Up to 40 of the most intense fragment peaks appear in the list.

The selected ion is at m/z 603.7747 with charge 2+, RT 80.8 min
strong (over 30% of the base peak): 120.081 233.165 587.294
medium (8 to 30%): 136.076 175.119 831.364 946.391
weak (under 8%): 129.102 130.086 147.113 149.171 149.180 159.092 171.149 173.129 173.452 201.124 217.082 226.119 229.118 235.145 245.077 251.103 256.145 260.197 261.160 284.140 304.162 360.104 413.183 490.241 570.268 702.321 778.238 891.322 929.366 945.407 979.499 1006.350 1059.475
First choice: FLN[+0.9840]EDPWER, 0.99
Chemical formula: C55H75N13O18 | Precursor error: -0.4 ppm | Share of listed intensity explained: 83% | Bond coverage: 8 of 8 | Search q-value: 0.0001 | From protein: HMGL-like protein (oadA, D5RB19) | Protein positions: 57-65 | Organism: Fusobacterium nucleatum | Precursor neutral mass: 1205.535 Da | Order not fixed by the main ion series: none
Marked peaks:
mz,ion
587.29,y(4)
120.08,immonium F
233.17,a(2)
946.39,y(7)
175.12,y(1)
831.36,y(6)
702.32,y(5)
570.27,y(4)-NH3
284.14,internal PW
261.16,b(2)
201.12,internal LN[+0.9840]-CO
1059.48,y(8)
245.08,internal N[+0.9840]E
929.37,y(7)-NH3
256.15,internal PW-CO
413.18,internal PWE
304.16,y(2)
360.10,internal N[+0.9840]ED
217.08,internal N[+0.9840]E-CO
229.12,internal LN[+0.9840]
159.09,immonium W
490.24,y(3)

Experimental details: Derived from Fusobacterium nucleatum subsp. nucleatum ATCC 23726. The sample: strain: ATCC 23726; material: cells; genome: NZ_CP028109.1. Peptides were produced with trypsin as the protease. Instrument = Orbitrap Fusion; fragmentation = HCD.